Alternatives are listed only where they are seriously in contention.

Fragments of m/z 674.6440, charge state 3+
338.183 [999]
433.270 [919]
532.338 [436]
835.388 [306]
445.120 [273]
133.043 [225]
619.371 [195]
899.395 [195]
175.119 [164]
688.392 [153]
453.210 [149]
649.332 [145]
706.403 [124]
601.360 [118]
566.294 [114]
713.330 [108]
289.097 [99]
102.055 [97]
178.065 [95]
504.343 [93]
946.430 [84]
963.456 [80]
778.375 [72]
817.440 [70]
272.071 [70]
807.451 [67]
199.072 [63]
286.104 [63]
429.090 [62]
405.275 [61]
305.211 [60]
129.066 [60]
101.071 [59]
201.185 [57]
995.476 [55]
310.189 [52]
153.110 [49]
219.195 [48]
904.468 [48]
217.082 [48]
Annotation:
m/z 101.071: imm(Q)
m/z 102.055: imm(E)
m/z 133.043: imm(C(cam))
m/z 175.119: y1
m/z 199.072: int SE-H2O
m/z 217.082: int SE
m/z 289.097: int C(cam)Q
m/z 305.211: whole tag
m/z 338.183: y2
m/z 405.275: a1
m/z 433.270: b1
m/z 453.210: y3
m/z 504.343: a2
m/z 532.338: b2
m/z 566.294: y4
m/z 601.360: b3-H2O
m/z 619.371: b3
m/z 649.332: y5-CH4SO
m/z 688.392: b4-H2O
m/z 706.403: b4
m/z 713.330: y5
m/z 778.375: y6-CH4SO
m/z 817.440: b5-H2O
m/z 835.388: y7-CH4SO
m/z 899.395: y7
m/z 963.456: y8-CH4SO
m/z 995.476: b6
Match: (itraq8)-QVSSEC(cam)QGEM(ox)LDYR (prob. 0.99)
PTMs: an iTRAQ 8-plex tag on the N-terminus, carbamidomethylation on C6 and oxidation on M10
Chemical formula: C75[13C]7H132N23[15N]O31S2
Explained intensity: 84%
Cleavages seen: 11 of 13
Protein match: Golgi apparatus protein 1 (Glg1, Q62638)
Protein positions: 406-419
Measured neutral mass: 2020.910 Da
Order not shown by the fragments: E5-C6, G8-E9

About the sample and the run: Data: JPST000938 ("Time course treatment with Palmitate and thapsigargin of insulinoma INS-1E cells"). The sample is from Rattus rattus. Digested with trypsin. The mass spectrometer used was LTQ Orbitrap Velos, with HCD as the fragmentation method.